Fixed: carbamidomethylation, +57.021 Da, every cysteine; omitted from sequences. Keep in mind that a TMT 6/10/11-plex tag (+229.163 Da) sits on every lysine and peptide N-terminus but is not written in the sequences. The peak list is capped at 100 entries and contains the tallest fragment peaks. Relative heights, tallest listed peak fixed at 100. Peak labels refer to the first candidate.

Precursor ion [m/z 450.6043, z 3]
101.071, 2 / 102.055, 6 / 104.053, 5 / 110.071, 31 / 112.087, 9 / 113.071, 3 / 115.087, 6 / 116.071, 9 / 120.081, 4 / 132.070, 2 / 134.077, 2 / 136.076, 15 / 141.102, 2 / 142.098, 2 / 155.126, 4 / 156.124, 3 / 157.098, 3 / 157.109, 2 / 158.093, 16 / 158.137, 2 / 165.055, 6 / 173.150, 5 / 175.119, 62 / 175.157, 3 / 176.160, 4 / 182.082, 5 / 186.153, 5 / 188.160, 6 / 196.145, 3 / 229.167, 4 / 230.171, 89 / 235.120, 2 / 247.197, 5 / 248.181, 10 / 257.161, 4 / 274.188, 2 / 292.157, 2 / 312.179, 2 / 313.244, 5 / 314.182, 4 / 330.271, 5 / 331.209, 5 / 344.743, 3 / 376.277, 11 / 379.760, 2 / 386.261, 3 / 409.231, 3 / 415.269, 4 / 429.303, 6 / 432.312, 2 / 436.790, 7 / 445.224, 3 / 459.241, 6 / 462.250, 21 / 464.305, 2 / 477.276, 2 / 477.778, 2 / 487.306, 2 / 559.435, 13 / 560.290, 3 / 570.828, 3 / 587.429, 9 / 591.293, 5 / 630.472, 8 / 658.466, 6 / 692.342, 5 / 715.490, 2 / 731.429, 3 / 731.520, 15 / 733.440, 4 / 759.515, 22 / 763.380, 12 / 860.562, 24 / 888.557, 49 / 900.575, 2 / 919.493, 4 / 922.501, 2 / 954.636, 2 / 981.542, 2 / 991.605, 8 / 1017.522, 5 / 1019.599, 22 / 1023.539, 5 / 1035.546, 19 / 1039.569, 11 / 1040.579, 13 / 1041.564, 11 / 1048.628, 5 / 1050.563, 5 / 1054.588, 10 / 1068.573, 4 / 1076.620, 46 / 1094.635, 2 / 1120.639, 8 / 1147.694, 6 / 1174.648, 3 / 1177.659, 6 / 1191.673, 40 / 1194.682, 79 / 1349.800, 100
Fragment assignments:
m/z 175.12: y1 +R
m/z 274.19: y2 +V
m/z 331.21: y3 +G
m/z 462.25: y4 +M
m/z 591.29: y5 +E
m/z 692.34: y6 +T
m/z 763.38: y7 +A
m/z 587.43: b1 +K
m/z 658.47: b2 +A
m/z 759.52: b3 +T
m/z 888.56: b4 +E
m/z 1019.60: b5 +M
m/z 1076.62: b6 +G
m/z 157.11: y1-H2O
m/z 158.09: y1-NH3
m/z 257.16: y2-NH3
m/z 314.18: y3-NH3
m/z 445.22: y4-NH3
m/z 559.44: a1
m/z 630.47: a2
m/z 731.52: a3
m/z 860.56: a4
m/z 991.61: a5
m/z 1048.63: a6
m/z 1349.80: parent
m/z 102.06: immonium E
m/z 104.05: immonium M
m/z 112.09: immonium R-NH3
m/z 230.17: cleaved tag
Interpretation: KATEMGVR
Confidence: 0.99
Molecular formula: C52[13C]8H106N14[15N]2O16S; Mass error: +0.6 ppm; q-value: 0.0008; Source protein: Proline dehydrogenase 1, mitochondrial (PRODH, O43272); Position in protein: 369-376

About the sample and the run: Source species: Homo sapiens. Enzyme used for proteolysis: trypsin. MS/MS acquired on Q Exactive HF-X. Fragments with a clear isotope pattern were recalculated as singly charged ions.